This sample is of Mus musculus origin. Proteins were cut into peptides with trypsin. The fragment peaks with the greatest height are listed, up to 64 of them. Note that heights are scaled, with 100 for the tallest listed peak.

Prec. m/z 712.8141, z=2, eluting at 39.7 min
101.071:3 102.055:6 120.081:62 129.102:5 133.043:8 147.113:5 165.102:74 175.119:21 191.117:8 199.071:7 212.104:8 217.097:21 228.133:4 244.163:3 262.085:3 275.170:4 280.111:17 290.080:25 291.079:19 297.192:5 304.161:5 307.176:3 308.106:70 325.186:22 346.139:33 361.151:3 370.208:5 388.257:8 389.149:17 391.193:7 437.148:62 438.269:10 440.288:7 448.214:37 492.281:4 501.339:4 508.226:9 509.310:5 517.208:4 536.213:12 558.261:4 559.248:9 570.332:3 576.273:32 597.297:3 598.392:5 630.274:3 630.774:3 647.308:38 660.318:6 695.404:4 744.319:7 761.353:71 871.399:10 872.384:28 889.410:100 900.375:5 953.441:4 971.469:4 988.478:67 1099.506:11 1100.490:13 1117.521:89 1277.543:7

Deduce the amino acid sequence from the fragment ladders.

Converting the precursor at m/z 712.8141 (2+) to neutral mass gives 1423.614 Da.

The y series goes from the C-terminus, and its starting value is water plus a proton (19.018):
y1 175.119: +156.101 = R
y2 304.161: +129.042 = E
y3 391.193: +87.032 = S
y4 448.214: +57.021 = G
y5 576.273: +128.059 = Q
y6 647.308: +71.035 = A
y7 761.353: +114.045 = N
y8 889.410: +128.057 = Q
y9 988.478: +99.068 = V
y10 1117.521: +129.043 = E
y11 1277.543: +160.022 = C(+57.02)
Last y ion to whole peptide (MH+): 147.08 = F

Reading the b ions from the N-terminus, with a proton (1.007) as the start:
b2 308.106: +307.099 = possibly C(+57.02) + F
b3 437.148: +129.042 = E
b4 536.213: +99.065 = V

FC(+57.02)EVQNAQGSER is the matched peptide, and its calculated mass is 1423.615 Da.

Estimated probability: 99%
Assigned peaks:
- imm(Q), 101.07
- imm(E), 102.06
- imm(F), 120.08
- imm(C(cam)), 133.04
- y1, 175.12
- VQ internal, 228.13
- C(+57.02)E-CO internal, 262.09
- a2, 280.11
- C(+57.02)E internal, 290.08
- y2, 304.16
- b2, 308.11
- C(+57.02)EV internal, 389.15
- y3, 391.19
- b3, 437.15
- y4, 448.21
- C(+57.02)EVQ internal, 517.21
- b4, 536.21
- y5-H2O, 558.26
- y5-NH3, 559.25
- y5, 576.27
- y6, 647.31
- y7-NH3, 744.32
- y7, 761.35
- y8-H2O, 871.40
- y8-NH3, 872.38
- y8, 889.41
- y9, 988.48
- y10-H2O, 1099.51
- y10-NH3, 1100.49
- y10, 1117.52
- y11, 1277.54